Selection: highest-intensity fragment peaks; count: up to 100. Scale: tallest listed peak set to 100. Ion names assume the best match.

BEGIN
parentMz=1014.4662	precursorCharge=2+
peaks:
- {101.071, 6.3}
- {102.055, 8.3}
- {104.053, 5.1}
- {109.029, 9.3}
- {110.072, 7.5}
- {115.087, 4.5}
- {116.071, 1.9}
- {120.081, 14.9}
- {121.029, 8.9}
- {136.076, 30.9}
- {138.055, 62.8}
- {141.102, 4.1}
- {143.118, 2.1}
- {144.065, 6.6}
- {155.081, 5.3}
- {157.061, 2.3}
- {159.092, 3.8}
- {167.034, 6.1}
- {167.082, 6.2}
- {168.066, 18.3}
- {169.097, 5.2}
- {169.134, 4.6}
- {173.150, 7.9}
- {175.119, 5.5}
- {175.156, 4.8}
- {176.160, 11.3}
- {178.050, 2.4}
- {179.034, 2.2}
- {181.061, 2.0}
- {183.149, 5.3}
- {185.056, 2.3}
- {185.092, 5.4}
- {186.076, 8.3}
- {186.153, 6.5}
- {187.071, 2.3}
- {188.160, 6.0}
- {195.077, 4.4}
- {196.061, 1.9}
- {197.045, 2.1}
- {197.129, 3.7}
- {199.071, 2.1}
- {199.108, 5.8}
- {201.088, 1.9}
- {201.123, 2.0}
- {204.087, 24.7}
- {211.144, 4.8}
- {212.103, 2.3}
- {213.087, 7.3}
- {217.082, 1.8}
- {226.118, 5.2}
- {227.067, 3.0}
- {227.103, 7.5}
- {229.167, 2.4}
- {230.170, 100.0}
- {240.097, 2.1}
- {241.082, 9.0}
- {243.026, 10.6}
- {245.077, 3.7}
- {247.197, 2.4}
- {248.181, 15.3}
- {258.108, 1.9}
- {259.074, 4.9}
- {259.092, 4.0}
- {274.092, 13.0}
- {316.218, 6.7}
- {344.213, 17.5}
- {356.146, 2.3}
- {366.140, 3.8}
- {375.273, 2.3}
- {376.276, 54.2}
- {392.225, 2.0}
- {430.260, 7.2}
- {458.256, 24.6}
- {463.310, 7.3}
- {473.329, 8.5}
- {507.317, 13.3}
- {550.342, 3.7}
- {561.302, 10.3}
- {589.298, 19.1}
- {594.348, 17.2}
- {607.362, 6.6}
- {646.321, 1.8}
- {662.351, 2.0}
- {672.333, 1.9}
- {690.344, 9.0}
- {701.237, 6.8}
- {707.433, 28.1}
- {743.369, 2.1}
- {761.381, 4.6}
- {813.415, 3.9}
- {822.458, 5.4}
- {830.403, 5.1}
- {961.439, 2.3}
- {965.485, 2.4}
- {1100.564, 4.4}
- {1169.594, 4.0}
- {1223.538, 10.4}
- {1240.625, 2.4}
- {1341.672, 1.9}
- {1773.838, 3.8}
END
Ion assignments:
- 104.053: imm M
- 120.081: imm F
- 230.170: cleaved tag
- 316.218: a1
- 344.213: b1
- 376.276: y1
- 430.260: a2
- 458.256: b2
- 507.317: y2
- 561.302: a3
- 589.298: b3
- 594.348: y3
- 662.351: a4
- 672.333: b4-H2O
- 690.344: b4
- 707.433: y4
- 743.369: b5-H2O
- 761.381: b5
- 822.458: y5
- 830.403: b6-H3PO4
- 961.439: b7-H3PO4
- 965.485: precursor-H3PO4++
- 1100.564: y7
- 1169.594: y8-H3PO4
- 1223.538: b9-H3PO4
- 1240.625: y9-H3PO4
- 1341.672: y10-H3PO4
Interpretation: [+229.1629]-NNMTAS[+79.9663]MFDLSMK[+229.1629] - 90%
Molecular formula: C77[13C]8H141N18[15N]2O28PS3
Theoretical neutral mass: 2026.9333 Da
Error: -7.6 ppm
Explained intensity: 44%
Bonds covered: 11 of 12
Precursor neutral mass: 2026.918 Da
Order not fixed by the main ion series: M7-F8

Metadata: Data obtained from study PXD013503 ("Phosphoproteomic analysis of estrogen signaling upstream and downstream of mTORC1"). The sample is from Homo sapiens. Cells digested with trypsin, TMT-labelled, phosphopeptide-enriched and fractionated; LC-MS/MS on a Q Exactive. Sample conditions: strain: MCF-7; material: cells; mixed conditions: estrogen; estrogen plus rapamycin. Spectra from Q Exactive.